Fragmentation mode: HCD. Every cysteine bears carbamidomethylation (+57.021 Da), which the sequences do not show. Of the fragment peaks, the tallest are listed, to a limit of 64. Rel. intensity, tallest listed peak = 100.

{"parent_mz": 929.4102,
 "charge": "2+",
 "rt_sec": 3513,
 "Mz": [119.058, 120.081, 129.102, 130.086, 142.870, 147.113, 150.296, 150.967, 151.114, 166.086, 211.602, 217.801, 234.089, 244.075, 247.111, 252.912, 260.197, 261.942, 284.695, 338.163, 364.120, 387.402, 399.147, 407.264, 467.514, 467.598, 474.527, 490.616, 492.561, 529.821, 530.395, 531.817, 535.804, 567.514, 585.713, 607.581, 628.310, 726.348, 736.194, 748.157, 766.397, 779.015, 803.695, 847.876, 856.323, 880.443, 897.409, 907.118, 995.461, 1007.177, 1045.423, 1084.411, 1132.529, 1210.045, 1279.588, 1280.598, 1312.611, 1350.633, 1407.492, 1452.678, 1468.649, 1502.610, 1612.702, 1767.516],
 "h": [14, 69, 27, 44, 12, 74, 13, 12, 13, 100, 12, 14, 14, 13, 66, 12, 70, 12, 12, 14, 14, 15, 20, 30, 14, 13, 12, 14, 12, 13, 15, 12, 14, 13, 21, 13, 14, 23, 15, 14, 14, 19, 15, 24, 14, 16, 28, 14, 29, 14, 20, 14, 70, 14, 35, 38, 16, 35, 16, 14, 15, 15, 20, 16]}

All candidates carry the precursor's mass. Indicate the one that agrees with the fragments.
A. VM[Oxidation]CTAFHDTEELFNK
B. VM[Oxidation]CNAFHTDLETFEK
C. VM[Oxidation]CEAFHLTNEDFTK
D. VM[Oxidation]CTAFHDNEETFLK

It is D, VM[Oxidation]CTAFHDNEETFLK.

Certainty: 0.99
Labelled peaks: 147.11 -> y1; 260.20 -> y2; 407.26 -> y3; 766.40 -> y6; 880.44 -> y7; 995.46 -> y8; 1132.53 -> y9; 1279.59 -> y10; 1350.63 -> y11; 726.35 -> y12++; 247.11 -> b2; 129.10 -> y1-H2O; 130.09 -> y1-NH3; 897.41 -> p-CH4SO++; 120.08 -> Imm-F; 1280.60 -> y10 M+1